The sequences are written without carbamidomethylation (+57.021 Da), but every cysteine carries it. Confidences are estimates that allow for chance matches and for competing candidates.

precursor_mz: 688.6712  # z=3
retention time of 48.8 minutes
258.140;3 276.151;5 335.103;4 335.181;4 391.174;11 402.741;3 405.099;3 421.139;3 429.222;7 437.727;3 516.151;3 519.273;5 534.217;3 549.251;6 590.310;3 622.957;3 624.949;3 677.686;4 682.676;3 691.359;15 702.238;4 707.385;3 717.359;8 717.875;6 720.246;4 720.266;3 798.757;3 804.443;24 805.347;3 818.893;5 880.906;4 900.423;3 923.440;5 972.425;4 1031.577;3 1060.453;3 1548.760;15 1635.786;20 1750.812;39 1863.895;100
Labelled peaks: 276.15 -> y2 +EK, 519.27 -> y4 +KD, 590.31 -> y5 +A, 691.36 -> y6 +T, 804.44 -> y7 +L, 1031.58 -> y9 +NI, 717.36 -> y12 2+ +CEL, 1548.76 -> y13 +D, 1635.79 -> y14 +S, 1750.81 -> y15 +D, 1863.90 -> y16 +L, 258.14 -> y2-H2O, 923.44 -> y16-H2O 2+, 682.68 -> precursor-H2O 3+
Proposed peptide: TVLDSDCELNILTAKDEK
P(correct): 0.50
Could also be: TVIDSDCELNILTAKDEK (confidence 0.50)
Mass alone cannot separate the I and L versions.

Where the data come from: The peptides come from proteins digested with trypsin.